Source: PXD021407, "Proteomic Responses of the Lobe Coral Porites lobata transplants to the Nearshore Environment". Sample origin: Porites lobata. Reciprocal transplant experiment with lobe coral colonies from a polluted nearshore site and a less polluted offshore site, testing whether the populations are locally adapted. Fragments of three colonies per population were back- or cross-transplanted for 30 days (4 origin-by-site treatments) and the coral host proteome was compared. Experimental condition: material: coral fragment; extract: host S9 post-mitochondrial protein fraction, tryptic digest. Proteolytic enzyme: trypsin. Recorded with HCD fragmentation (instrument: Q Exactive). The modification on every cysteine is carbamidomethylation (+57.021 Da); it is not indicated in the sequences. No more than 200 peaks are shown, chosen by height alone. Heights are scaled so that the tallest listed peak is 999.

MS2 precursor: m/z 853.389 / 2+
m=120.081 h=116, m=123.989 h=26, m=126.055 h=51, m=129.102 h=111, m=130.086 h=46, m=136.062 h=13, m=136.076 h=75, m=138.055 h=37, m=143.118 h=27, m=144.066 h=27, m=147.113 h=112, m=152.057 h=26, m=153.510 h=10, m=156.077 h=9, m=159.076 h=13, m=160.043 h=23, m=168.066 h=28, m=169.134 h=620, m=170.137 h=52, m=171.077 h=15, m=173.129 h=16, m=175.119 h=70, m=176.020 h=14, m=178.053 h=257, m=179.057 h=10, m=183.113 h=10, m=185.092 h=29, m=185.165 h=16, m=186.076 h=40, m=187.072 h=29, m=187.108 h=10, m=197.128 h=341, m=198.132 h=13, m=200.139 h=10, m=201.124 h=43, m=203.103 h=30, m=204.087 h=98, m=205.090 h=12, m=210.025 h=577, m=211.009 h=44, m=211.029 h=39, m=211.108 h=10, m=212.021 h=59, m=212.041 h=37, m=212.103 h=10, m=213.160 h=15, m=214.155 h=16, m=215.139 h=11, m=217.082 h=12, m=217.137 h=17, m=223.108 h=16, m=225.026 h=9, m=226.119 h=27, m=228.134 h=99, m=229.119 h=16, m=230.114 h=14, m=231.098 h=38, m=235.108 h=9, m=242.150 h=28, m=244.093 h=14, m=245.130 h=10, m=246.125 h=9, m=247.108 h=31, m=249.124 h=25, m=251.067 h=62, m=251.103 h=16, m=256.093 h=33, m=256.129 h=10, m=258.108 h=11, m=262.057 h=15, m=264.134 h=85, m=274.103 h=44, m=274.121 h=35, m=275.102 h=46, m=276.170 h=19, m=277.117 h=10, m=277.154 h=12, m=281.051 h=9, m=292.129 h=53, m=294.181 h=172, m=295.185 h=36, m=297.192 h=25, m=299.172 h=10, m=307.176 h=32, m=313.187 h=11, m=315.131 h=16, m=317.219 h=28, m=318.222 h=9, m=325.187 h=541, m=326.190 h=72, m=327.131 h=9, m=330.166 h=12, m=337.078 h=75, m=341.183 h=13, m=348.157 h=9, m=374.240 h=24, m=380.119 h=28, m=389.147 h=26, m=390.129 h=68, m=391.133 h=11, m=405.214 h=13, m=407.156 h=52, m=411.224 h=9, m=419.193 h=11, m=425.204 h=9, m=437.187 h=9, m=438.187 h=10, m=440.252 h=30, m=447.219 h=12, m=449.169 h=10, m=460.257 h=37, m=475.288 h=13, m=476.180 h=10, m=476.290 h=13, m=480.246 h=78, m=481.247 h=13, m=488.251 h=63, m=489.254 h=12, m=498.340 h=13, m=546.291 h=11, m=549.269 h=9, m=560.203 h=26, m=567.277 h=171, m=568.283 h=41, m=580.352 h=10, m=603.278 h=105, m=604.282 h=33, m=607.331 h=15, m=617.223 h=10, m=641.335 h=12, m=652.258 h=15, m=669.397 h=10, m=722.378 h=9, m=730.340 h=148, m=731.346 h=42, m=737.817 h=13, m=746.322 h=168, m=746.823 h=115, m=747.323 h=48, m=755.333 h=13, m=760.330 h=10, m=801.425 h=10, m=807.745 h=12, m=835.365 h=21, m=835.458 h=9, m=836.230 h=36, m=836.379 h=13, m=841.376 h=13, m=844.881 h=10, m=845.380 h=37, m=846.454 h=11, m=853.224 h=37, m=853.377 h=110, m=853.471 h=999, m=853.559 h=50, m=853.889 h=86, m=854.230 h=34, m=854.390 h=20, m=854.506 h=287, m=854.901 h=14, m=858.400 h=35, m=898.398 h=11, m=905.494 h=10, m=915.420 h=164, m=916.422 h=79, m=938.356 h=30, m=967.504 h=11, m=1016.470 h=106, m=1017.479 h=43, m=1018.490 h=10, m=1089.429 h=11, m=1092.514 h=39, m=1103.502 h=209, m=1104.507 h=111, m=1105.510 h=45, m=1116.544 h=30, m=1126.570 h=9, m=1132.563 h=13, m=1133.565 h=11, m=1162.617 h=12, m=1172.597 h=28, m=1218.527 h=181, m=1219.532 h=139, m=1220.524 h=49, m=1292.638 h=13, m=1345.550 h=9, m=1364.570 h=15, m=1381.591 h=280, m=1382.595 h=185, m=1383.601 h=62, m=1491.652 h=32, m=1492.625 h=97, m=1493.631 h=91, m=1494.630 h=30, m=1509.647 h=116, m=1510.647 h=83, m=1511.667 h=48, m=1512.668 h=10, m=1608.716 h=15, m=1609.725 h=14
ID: PVQYDSTGQYSGEFK - 99%
Mods: none
Molecular formula: C76H108N18O27
Calculated monoisotopic mass: 1704.7631 Da
From protein: Vacuolar protein sorting-associated protein TDA6 (PLOB_00001177, A0ABN8Q270)
Organism: Porites lobata
Neutral mass: 1704.763 Da
Order not fixed by the main ion series: G12-E13
Annotation: 147.113 [y1], 294.181 [y2], 480.246 [y4], 567.277 [y5], 730.340 [y6], 858.400 [y7], 915.420 [y8], 1016.470 [y9], 1103.502 [y10], 1218.527 [y11], 1381.591 [y12], 1509.647 [y13], 755.333 [y13^2], 1608.716 [y14], 197.128 [b2], 325.187 [b3], 488.251 [b4], 603.278 [b5], 129.102 [y1-H2O], 130.086 [y1-NH3], 276.170 [y2-H2O], 277.154 [y2-NH3], 405.214 [y3-H2O], 549.269 [y5-H2O], 841.376 [y7-NH3], 898.398 [y8-NH3], 1364.570 [y12-NH3], 1492.625 [y13-NH3], 746.322 [y13-H2O^2], 307.176 [b3-H2O], 169.134 [a2], 297.192 [a3], 460.257 [a4], 844.881 [precursor-NH3^2], 159.076 [internal TG], 187.072 [internal GE], 200.139 [internal VQ-CO], 223.108 [internal YS-CO], 228.134 [internal VQ], 249.124 [internal EF-CO], 251.103 [internal YS], 256.093 [internal SGE-H2O], 264.134 [internal QY-CO], 274.103 [internal SGE], 277.117 [internal EF], 292.129 [internal QY], 407.156 [internal QYD], 120.081 [imm F], 136.076 [imm Y], 170.137 [a2+i], 198.132 [b2+i], 295.185 [y2+i], 326.190 [b3+i], 481.247 [y4+i], 489.254 [b4+i], 568.283 [y5+i], 604.282 [b5+i], 731.346 [y6+i], 746.823 [y13-H2O^2+i], 747.323 [y13-H2O^2+2i], 916.422 [y8+i], 1017.479 [y9+i], 1018.490 [y9+2i], 1104.507 [y10+i], 1105.510 [y10+2i], 1219.532 [y11+i], 1382.595 [y12+i], 1383.601 [y12+2i], 1493.631 [y13-NH3+i], 1494.630 [y13-NH3+2i], 1510.647 [y13+i], 1609.725 [y14+i]